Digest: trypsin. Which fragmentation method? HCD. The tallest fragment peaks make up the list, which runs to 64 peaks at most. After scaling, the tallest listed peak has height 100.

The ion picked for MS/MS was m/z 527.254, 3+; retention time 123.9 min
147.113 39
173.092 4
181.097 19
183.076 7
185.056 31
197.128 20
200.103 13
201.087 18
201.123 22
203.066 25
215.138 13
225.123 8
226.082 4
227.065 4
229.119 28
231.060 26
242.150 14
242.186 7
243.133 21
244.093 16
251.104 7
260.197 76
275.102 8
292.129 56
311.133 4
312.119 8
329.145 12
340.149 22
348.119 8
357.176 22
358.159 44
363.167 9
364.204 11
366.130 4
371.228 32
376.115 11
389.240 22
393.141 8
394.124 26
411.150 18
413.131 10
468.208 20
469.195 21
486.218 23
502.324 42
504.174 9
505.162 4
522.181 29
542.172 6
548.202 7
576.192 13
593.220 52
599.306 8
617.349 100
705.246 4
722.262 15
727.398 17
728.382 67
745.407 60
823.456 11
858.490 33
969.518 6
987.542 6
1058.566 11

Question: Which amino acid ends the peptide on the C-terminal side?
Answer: K, that is, lysine.

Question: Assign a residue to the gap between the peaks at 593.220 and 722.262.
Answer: The distance between the peaks is 129.042, which fits the residue mass of glutamate (E), 129.043.

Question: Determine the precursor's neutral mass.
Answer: 1578.740 Da. Working: subtract the proton mass 1.00728 from the m/z, then multiply by 3.

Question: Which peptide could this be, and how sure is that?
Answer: DDYQAELQDLEIK
Est. probability: 99%

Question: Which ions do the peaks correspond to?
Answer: 147.113 y1+ | 173.092 internal AE-CO | 183.076 internal AE-H2O | 200.103 internal QA | 201.087 internal AE | 201.123 internal DL-CO | 203.066 a2+ | 215.138 internal EL-CO | 225.123 internal EL-H2O | 229.119 internal DL | 231.060 b2+ | 242.150 internal LQ | 242.186 y2-H2O+ | 243.133 internal EL | 244.093 internal QD | 260.197 y2+ | 292.129 internal YQ | 311.133 internal QAE-H2O | 329.145 internal QAE | 340.149 internal DLE-H2O | 357.176 internal LQD | 358.159 internal DLE | 363.167 internal YQA | 364.204 y6-H2O++ | 366.130 a3+ | 371.228 y3-H2O+ | 376.115 b3-H2O+ | 389.240 y3+ | 394.124 b3+ | 486.218 internal ELQD | 502.324 y4+ | 504.174 b4-H2O+ | 505.162 b4-NH3+ | 522.181 b4+ | 576.192 b5-NH3+ | 593.220 b5+ | 617.349 y5+ | 722.262 b6+ | 727.398 y6-H2O+ | 728.382 y6-NH3+ | 745.407 y6+ | 858.490 y7+ | 969.518 y8-H2O+ | 987.542 y8+ | 1058.566 y9+

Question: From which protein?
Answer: Lon protease (lon, Q6MH16, Bdellovibrio bacteriovorus), residues 243 to 255.

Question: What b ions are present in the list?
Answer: b2, b3, b4, b5 and b6.

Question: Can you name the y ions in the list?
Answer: y1, y2, y3, y4, y5, y6, y7, y8 and y9.